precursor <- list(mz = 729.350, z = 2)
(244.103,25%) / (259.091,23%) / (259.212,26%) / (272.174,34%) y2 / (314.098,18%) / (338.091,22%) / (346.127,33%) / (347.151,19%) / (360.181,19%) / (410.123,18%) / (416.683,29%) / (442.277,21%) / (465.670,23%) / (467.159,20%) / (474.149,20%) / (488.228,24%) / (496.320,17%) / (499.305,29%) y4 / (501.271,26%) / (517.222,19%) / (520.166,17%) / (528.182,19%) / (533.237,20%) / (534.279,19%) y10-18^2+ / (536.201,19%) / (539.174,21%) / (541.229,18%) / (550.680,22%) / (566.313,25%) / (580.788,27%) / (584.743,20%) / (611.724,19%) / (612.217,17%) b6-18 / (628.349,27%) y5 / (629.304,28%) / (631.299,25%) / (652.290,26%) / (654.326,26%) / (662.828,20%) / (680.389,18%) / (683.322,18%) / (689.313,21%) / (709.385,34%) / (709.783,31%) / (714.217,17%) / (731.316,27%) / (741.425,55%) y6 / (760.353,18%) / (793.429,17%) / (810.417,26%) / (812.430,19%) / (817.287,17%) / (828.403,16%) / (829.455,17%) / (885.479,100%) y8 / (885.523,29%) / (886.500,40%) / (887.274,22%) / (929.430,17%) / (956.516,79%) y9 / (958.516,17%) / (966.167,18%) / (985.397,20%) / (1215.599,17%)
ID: ENEEAGSLENLPR
Match confidence: 99%
PTMs: none; Molecular formula: C59H96N18O25; Intensity explained: 23%; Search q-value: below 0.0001; Protein match: Vacuolar protein sorting-associated protein 53 (vps53, P87129); Measured neutral mass: 1456.685 Da

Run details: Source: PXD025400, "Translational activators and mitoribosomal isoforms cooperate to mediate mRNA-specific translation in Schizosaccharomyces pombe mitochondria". Species: Schizosaccharomyces pombe 927. Sample conditions: material: mitochondria; extract: anti-cMyc immunoprecipitate. The proteins had been digested by trypsin. Instrument = timsTOF Pro.